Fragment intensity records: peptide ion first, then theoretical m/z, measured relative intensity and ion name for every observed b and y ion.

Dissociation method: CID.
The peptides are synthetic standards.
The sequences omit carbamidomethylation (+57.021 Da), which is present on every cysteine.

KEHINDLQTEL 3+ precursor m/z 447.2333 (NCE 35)
129.576  1 "b2^2"
132.102  14 "y1"
198.106  1 "b3^2"
254.648  1 "b4^2"
258.145  1 "b2"
261.145  3 "y2"
362.192  5 "y3"
369.182  2 "b6^2"
425.725  2 "b7^2"
489.754  35 "b8^2"
490.251  35 "y4"
508.288  1 "b4"
540.278  26 "b9^2"
604.799  100 "b10^2"
622.331  1 "b5"
718.362  1 "y6"
737.358  1 "b6"
832.405  1 "y7"
850.442  1 "b7"
945.489  1 "y8"
978.500  1 "b8"
1079.548  1 "b9"

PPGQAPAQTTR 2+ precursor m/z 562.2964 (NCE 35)
175.119  2 "y1"
195.113  2 "b2"
252.134  3 "b3"
276.167  2 "y2"
288.659  1 "y5^2"
337.185  6 "y6^2"
372.704  2 "y7^2"
377.214  4 "y3"
380.193  9 "b4"
436.733  1 "y8^2"
451.230  14 "b5"
465.244  1 "y9^2"
505.273  13 "y4"
513.770  100 "y10^2"
548.283  1 "b6"
576.310  3 "y5"
619.320  2 "b7"
673.363  76 "y6"
744.400  30 "y7"
747.378  4 "b8"
848.426  2 "b9"
872.458  6 "y8"
929.480  21 "y9"
949.474  3 "b10"
1026.533  14 "y10"

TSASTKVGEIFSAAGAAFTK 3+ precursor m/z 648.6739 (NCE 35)
189.087  1 "b2"
198.118  1 "y3^2"
248.160  4 "y2"
260.124  1 "b3"
333.184  1 "y7^2"
338.187  1 "b7^2"
347.156  1 "b4"
366.698  1 "b8^2"
395.229  23 "y3"
412.219  4 "y9^2"
431.219  1 "b9^2"
448.204  2 "b5"
466.266  15 "y4"
485.753  8 "y10^2"
487.761  7 "b10^2"
537.303  16 "y5"
542.295  1 "y11^2"
561.295  12 "b11^2"
576.299  10 "b6"
594.325  100 "y6"
604.812  22 "b12^2"
635.327  2 "y13^2"
640.330  19 "b13^2"
665.362  54 "y7"
675.849  57 "b14^2"
684.862  3 "y14^2"
704.359  15 "b15^2"
732.389  2 "b8"
736.399  23 "y8"
739.878  21 "b16^2"
748.909  4 "y15^2"
775.396  27 "b17^2"
799.433  4 "y16^2"
823.431  24 "y9"
842.949  7 "y17^2"
848.931  9 "b18^2"
861.431  5 "b9"
878.467  28 "y18^2"
899.455  15 "b19^2"
921.983  1 "y19^2"
970.499  8 "y10"
974.515  14 "b10"
1083.583  1 "y11"
1121.584  6 "b11"
1279.653  1 "b13"
1350.690  1 "b14"

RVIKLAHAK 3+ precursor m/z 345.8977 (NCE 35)
147.113  11 "y1"
178.108  3 "y3^2"
185.134  9 "b3^2"
213.627  15 "y4^2"
218.150  11 "y2"
256.177  27 "b2"
270.169  100 "y5^2"
305.724  54 "b5^2"
334.216  41 "y6^2"
341.242  5 "b6^2"
355.209  23 "y3"
369.261  63 "b3"
390.758  3 "y7^2"
409.772  61 "b7^2"
426.246  75 "y4"
445.290  83 "b8^2"
497.356  71 "b4"
539.330  56 "y5"
610.440  6 "b5"
667.425  5 "y6"
681.477  5 "b6"

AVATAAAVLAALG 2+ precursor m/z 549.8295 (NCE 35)
171.113  3 "b2"
189.123  10 "y2"
242.150  2 "b3"
260.160  9 "y3"
331.198  11 "y4"
343.198  4 "b4"
414.235  17 "b5"
444.282  88 "y5"
485.272  23 "b6"
543.350  13 "y6"
556.309  16 "b7"
614.387  26 "y7"
655.377  100 "b8"
685.424  15 "y8"
756.461  4 "y9"
768.461  23 "b9"
839.499  31 "b10"
857.509  3 "y10"
910.536  70 "b11"
928.546  3 "y11"
1023.620  1 "b12"